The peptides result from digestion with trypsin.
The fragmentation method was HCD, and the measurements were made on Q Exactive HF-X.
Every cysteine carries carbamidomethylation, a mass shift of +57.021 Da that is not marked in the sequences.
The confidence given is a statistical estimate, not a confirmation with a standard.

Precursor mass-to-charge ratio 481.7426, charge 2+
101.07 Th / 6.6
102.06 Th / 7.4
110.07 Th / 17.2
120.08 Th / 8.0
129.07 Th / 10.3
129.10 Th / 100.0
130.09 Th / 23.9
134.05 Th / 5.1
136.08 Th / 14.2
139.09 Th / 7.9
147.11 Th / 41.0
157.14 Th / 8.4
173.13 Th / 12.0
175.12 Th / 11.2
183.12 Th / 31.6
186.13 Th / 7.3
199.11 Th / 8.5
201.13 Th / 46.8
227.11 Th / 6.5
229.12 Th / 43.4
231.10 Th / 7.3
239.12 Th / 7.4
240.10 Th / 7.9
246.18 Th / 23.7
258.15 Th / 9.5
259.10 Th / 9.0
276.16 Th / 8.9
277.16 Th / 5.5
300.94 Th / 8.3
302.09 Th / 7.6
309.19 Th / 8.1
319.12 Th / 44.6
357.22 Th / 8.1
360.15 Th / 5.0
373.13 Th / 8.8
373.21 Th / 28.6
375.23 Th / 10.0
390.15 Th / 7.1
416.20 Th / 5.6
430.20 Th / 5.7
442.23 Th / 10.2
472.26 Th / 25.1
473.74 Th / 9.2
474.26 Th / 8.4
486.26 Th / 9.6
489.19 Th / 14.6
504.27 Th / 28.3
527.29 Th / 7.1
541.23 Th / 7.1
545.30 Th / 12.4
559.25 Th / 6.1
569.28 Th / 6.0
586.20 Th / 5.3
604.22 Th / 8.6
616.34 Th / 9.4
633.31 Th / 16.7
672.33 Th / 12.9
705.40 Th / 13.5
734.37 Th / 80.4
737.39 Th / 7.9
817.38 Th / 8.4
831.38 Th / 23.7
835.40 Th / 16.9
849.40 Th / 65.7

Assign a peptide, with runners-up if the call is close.
LDTEEEVK
Confidence: confident, 99%

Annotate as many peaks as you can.
147.11	y1+
246.18	y2+
375.23	y3+
504.27	y4+
633.31	y5+
734.37	y6+
849.40	y7+
229.12	b2+
129.10	y1-H2O+
130.09	y1-NH3+
357.22	y3-H2O+
486.26	y4-H2O+
831.38	y7-H2O+
416.20	y7-H2O++
201.13	a2+
231.10	internal-TE
259.10	internal-EE
360.15	internal-TEE
489.19	internal-TEEE
102.06	imm(E)

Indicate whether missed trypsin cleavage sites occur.
It has none.

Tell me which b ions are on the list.
b2.